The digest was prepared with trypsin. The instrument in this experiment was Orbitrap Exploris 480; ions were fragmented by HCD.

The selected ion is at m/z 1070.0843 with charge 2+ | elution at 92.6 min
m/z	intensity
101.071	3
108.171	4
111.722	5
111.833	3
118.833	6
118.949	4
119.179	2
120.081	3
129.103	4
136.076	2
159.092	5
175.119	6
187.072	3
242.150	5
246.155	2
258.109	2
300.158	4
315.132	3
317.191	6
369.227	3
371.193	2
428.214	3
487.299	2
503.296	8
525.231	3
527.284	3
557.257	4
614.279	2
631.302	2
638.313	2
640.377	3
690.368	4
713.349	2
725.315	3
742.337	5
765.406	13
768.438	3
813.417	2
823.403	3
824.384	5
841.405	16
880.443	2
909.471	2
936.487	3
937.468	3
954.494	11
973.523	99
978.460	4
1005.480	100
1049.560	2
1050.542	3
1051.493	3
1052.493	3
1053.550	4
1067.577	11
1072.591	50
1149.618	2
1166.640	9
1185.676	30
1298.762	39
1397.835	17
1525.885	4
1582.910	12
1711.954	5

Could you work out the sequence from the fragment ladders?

The precursor sits at m/z 1070.0843 with charge 2+, so the neutral mass is 2138.154 Da.

From a start of water plus a proton (19.018), the y ions read from the C-terminal end:
y1 175.119: +156.101 = R
y2 246.155: +71.036 = A
y3 317.191: +71.036 = A
y5 487.299: +170.108 = a mass that would fit A + V, or G + L/I
y 973.523: +486.224 = unidentified residues
y 1072.591: +99.068 = V
y 1185.676: +113.085 = L/I
y 1298.762: +113.086 = L/I
y 1397.835: +99.073 = V
y 1525.885: +128.050 = Q
y 1582.910: +57.025 = G
y 1711.954: +129.044 = E
Between the last y ion and the whole peptide (MH+): 427.21 = unidentified residues

b ladder, read from the N-terminal end, beginning with a proton (1.007):
b 187.072: +186.065 = a mass that would fit W, or A + D, or E + G
b 300.158: +113.086 = L/I
b 428.214: +128.056 = Q
b 557.257: +129.043 = E
b 614.279: +57.022 = G
b 742.337: +128.058 = Q
b 841.405: +99.068 = V
b 954.494: +113.089 = L/I
b 1067.577: +113.083 = L/I
b 1166.640: +99.063 = V

Result: [186.065]LQEGQVLLV[486.224][170.108]AAR, incomplete where a mass is shown. L stands for leucine or isoleucine, which have the same mass.

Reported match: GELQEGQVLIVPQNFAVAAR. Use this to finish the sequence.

Gap 186.065 -> GE (186.064)
Gap 486.224 -> PQNF (486.223)
Gap 170.108 -> AV (170.106)
Whole peptide: calculated 2138.148 Da, measured 2138.154.

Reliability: very strong
Explained peaks:
175.119: y1 +R
246.155: y2 +A
317.191: y3 +A
487.299: y5 +AV
973.523: y9
1072.591: y10 +V
1185.676: y11 +I
1298.762: y12 +L
1397.835: y13 +V
1525.885: y14 +Q
1582.910: y15 +G
1711.954: y16 +E
187.072: b2 +GE
300.158: b3 +L
428.214: b4 +Q
557.257: b5 +E
614.279: b6 +G
742.337: b7 +Q
841.405: b8 +V
954.494: b9 +L
1067.577: b10 +I
1166.640: b11 +V
725.315: b7-NH3
823.403: b8-H2O
824.384: b8-NH3
936.487: b9-H2O
937.468: b9-NH3
1049.560: b10-H2O
1050.542: b10-NH3
1149.618: b11-NH3
813.417: a8
242.150: int LQ
258.109: int QE
315.132: int QEG
371.193: int ELQ
101.071: Imm-Q
120.081: Imm-F